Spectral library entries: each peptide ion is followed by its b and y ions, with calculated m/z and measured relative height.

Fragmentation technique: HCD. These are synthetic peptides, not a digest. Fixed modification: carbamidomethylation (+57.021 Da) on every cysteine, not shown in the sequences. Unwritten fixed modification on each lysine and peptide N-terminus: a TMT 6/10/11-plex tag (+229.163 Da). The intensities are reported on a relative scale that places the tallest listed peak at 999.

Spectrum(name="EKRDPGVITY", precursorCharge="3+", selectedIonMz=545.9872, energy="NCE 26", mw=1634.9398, peaks=[
    (182.081, 340, "y1"),
    (283.129, 483, "y2"),
    (359.213, 11, "b1"),
    (396.213, 22, "y3"),
    (436.790, 22, "b3 2+"),
    (494.303, 933, "b4 2+"),
    (495.281, 33, "y4"),
    (571.340, 44, "b6 2+"),
    (620.874, 571, "b7 2+"),
    (639.374, 22, "y9 2+"),
    (649.356, 241, "y6"),
    (677.416, 999, "b8 2+"),
    (727.940, 472, "b9 2+")
])

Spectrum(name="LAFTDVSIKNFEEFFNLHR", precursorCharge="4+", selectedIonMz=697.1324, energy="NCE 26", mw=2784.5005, peaks=[
    (175.119, 180, "y1"),
    (270.156, 50, "y4 2+"),
    (312.178, 170, "y2"),
    (343.254, 30, "b1"),
    (343.690, 150, "y5 2+"),
    (414.291, 100, "b2"),
    (417.224, 220, "y6 2+"),
    (425.262, 140, "y3"),
    (481.746, 160, "y7 2+"),
    (539.305, 410, "y4"),
    (546.267, 90, "y8 2+"),
    (561.360, 230, "b3"),
    (570.637, 30, "y11 3+"),
    (608.332, 50, "y12 3+"),
    (619.801, 80, "y9 2+"),
    (637.342, 100, "y13 3+"),
    (662.407, 120, "b4"),
    (670.365, 230, "y14 3+"),
    (676.823, 80, "y10 2+"),
    (686.373, 569, "y5"),
    (708.707, 20, "y15 3+"),
    (717.442, 619, "b9 2+"),
    (742.390, 20, "y16 3+"),
    (774.464, 450, "b10 2+"),
    (777.434, 999, "b5"),
    (833.442, 360, "y6"),
    (847.998, 200, "b11 2+"),
    (855.452, 390, "y11 2+"),
    (871.137, 70, "b18 3+"),
    (876.503, 200, "b6"),
    (911.994, 180, "y12 2+"),
    (912.519, 330, "b12 2+"),
    (955.510, 440, "y13 2+"),
    (962.484, 360, "y7"),
    (963.535, 300, "b7"),
    (977.040, 370, "b13 2+"),
    (1005.044, 50, "y14 2+"),
    (1050.574, 160, "b14 2+"),
    (1062.557, 50, "y15 2+"),
    (1091.527, 270, "y8"),
    (1124.109, 20, "b15 2+"),
    (1181.130, 20, "b16 2+"),
    (1237.672, 30, "b17 2+"),
    (1238.595, 50, "y9"),
    (1352.638, 70, "y10")
])

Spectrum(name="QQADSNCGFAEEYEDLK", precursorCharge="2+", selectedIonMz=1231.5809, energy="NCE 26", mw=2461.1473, peaks=[
    (358.229, 290, "b1"),
    (376.276, 450, "y1"),
    (486.287, 270, "b2"),
    (489.360, 999, "y2"),
    (557.324, 180, "b3"),
    (604.387, 270, "y3"),
    (672.351, 859, "b4"),
    (733.429, 150, "y4"),
    (759.383, 110, "b5"),
    (873.426, 190, "b6"),
    (896.493, 270, "y5"),
    (1025.535, 190, "y6"),
    (1033.457, 140, "b7"),
    (1090.479, 100, "b8"),
    (1154.578, 150, "y7"),
    (1225.615, 200, "y8"),
    (1237.547, 230, "b9"),
    (1308.584, 130, "b10"),
    (1372.683, 80, "y9"),
    (1429.705, 160, "y10"),
    (1437.627, 140, "b11"),
    (1566.669, 130, "b12"),
    (1589.735, 100, "y11"),
    (1703.778, 50, "y12"),
    (1729.733, 30, "b13"),
    (1790.810, 250, "y13"),
    (1858.775, 50, "b14"),
    (1905.837, 60, "y14"),
    (1973.802, 200, "b15"),
    (1976.875, 50, "y15")
])

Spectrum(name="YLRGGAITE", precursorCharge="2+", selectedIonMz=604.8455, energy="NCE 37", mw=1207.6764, peaks=[
    (148.060, 467, "y1"),
    (249.108, 999, "y2"),
    (360.224, 76, "b4 2+"),
    (388.734, 43, "b5 2+"),
    (393.234, 185, "b1"),
    (424.253, 358, "b6 2+"),
    (480.795, 348, "b7 2+"),
    (506.318, 141, "b2"),
    (531.319, 423, "b8 2+"),
    (662.419, 54, "b3"),
    (703.373, 76, "y7"),
    (816.457, 163, "y8"),
    (847.499, 195, "b6"),
    (960.583, 119, "b7")
])

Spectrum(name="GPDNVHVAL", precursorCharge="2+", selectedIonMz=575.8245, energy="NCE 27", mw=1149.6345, peaks=[
    (302.207, 20, "y3"),
    (425.224, 999, "b6 2+"),
    (439.266, 40, "y4"),
    (474.759, 649, "b7 2+"),
    (499.271, 30, "b3"),
    (510.277, 430, "b8 2+"),
    (613.314, 40, "b4"),
    (712.383, 200, "b5"),
    (849.442, 30, "b6")
])

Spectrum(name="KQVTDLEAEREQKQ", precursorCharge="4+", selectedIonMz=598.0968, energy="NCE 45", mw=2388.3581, peaks=[
    (147.076, 80, "y1"),
    (294.218, 130, "b1 2+"),
    (358.247, 310, "b2 2+"),
    (407.781, 130, "b3 2+"),
    (458.305, 70, "b4 2+"),
    (459.272, 80, "y5 2+"),
    (504.334, 160, "y2"),
    (515.818, 999, "b5 2+"),
    (523.793, 10, "y6 2+"),
    (559.312, 100, "y7 2+"),
    (572.361, 200, "b6 2+"),
    (587.428, 70, "b1"),
    (623.833, 20, "y8 2+"),
    (632.393, 90, "y3"),
    (636.882, 300, "b7 2+"),
    (672.400, 90, "b8 2+"),
    (680.375, 180, "y9 2+"),
    (715.487, 30, "b2"),
    (736.922, 50, "b9 2+"),
    (737.889, 40, "y10 2+"),
    (761.435, 90, "y4"),
    (788.412, 50, "y11 2+"),
    (837.947, 30, "y12 2+"),
    (901.976, 20, "y13 2+"),
    (1117.616, 30, "y7")
])

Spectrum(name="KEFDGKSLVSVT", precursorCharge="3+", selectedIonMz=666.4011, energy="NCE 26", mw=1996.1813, peaks=[
    (120.066, 61, "y1"),
    (219.134, 61, "y2"),
    (294.218, 30, "b1 2+"),
    (358.739, 151, "b2 2+"),
    (432.273, 61, "b3 2+"),
    (489.787, 999, "b4 2+"),
    (696.926, 61, "b6 2+"),
    (740.442, 30, "b7 2+"),
    (796.984, 91, "b8 2+"),
    (846.519, 242, "b9 2+"),
    (890.035, 182, "b10 2+"),
    (939.569, 61, "b11 2+"),
    (1019.630, 272, "y8")
])

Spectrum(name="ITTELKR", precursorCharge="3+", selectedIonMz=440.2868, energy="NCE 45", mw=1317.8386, peaks=[
    (175.119, 999, "y1"),
    (266.692, 20, "y2 2+"),
    (323.234, 80, "y3 2+"),
    (343.254, 370, "b1"),
    (387.755, 20, "y4 2+"),
    (438.279, 30, "y5 2+"),
    (444.302, 250, "b2"),
    (488.803, 70, "y6 2+"),
    (545.350, 210, "b3"),
    (674.392, 270, "b4"),
    (774.503, 40, "y4"),
    (787.476, 50, "b5"),
    (875.551, 20, "y5"),
    (976.599, 60, "y6")
])

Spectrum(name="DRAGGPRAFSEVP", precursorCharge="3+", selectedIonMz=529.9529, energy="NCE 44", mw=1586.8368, peaks=[
    (116.071, 999, "y1"),
    (215.139, 40, "y2"),
    (251.153, 70, "b2 2+"),
    (315.182, 10, "b4 2+"),
    (343.693, 40, "b5 2+"),
    (345.197, 190, "b1"),
    (392.219, 20, "b6 2+"),
    (470.270, 70, "b7 2+"),
    (505.788, 30, "b8 2+"),
    (544.280, 10, "y11 2+"),
    (579.323, 70, "b9 2+"),
    (622.331, 30, "y12 2+"),
    (622.839, 90, "b10 2+"),
    (687.360, 220, "b11 2+"),
    (783.431, 20, "b6")
])